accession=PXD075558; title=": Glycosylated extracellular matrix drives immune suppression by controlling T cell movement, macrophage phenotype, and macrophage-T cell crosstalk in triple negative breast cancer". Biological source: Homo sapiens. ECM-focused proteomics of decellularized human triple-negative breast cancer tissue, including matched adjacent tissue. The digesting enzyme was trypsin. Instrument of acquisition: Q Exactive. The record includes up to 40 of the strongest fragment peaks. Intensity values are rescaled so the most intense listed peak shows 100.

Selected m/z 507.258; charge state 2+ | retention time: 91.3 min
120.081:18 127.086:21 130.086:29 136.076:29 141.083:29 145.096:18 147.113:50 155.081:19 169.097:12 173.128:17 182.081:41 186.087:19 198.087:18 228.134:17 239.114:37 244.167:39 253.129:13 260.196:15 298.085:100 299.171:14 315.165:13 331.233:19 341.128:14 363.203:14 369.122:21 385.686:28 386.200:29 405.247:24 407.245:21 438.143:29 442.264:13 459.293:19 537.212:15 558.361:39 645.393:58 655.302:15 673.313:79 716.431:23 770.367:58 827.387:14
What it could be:
1. C[Pyro-carbamidomethyl]GPASVQAIK (prob. 75%)
Neutral mass: 1012.501 Da
Explained peaks:
- y1, 147.11
- y2, 260.20
- y3, 331.23
- y4, 459.29
- y5, 558.36
- y6, 645.39
- y7, 716.43
- y8++, 407.25
- b3, 298.09
- b4, 369.12
- y1-NH3, 130.09
- y4-NH3, 442.26
- b5-H2O, 438.14
- b6-H2O, 537.21
- a4, 341.13
- int GP-CO, 127.09
- int GP, 155.08
- int PA, 169.10
- int VQ, 228.13
- int VQA, 299.17
- int SVQ, 315.17
- int ASVQ, 386.20